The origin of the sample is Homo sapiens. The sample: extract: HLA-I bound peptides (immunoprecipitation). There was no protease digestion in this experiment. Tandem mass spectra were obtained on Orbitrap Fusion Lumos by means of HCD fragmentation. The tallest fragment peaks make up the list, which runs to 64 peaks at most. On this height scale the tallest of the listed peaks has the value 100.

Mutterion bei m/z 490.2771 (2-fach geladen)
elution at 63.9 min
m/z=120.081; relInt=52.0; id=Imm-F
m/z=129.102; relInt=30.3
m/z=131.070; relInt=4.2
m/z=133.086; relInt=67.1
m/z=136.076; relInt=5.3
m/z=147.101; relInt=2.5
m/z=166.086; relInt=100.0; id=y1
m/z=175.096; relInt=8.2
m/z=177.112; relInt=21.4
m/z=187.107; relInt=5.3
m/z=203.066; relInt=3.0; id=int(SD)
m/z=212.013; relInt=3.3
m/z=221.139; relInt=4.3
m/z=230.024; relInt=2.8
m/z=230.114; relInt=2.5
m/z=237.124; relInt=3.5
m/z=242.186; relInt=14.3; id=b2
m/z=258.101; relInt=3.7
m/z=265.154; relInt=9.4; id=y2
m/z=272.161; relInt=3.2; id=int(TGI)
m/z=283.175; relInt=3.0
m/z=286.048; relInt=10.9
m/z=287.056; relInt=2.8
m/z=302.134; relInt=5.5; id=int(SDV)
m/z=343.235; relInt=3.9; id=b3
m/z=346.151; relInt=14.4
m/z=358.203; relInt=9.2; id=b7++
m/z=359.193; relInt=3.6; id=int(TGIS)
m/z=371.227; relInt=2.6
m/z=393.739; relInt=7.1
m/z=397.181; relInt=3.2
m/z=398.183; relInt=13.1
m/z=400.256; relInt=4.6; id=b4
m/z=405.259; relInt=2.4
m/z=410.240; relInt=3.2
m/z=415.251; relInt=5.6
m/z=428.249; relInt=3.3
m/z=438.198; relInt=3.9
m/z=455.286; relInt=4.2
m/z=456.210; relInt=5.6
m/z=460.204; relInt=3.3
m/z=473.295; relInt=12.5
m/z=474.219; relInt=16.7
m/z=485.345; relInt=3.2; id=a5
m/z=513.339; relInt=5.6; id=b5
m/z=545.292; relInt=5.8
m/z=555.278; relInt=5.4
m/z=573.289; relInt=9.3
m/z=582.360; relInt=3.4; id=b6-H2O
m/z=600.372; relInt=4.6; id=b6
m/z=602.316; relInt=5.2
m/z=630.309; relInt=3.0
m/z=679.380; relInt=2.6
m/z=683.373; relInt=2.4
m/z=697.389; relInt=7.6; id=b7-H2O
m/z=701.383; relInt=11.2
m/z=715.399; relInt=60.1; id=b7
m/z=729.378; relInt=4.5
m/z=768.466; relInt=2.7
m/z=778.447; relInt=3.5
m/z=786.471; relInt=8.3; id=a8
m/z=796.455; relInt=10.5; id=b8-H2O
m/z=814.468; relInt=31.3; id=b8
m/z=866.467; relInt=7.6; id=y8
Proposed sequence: LKTGISDVF
Conf.: 99%
Modified residues: none
Theoretical neutral mass: 978.5386 Da
Mass error: +1.1 ppm
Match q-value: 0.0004
Species: Homo sapiens
Residues whose order the peaks leave open: none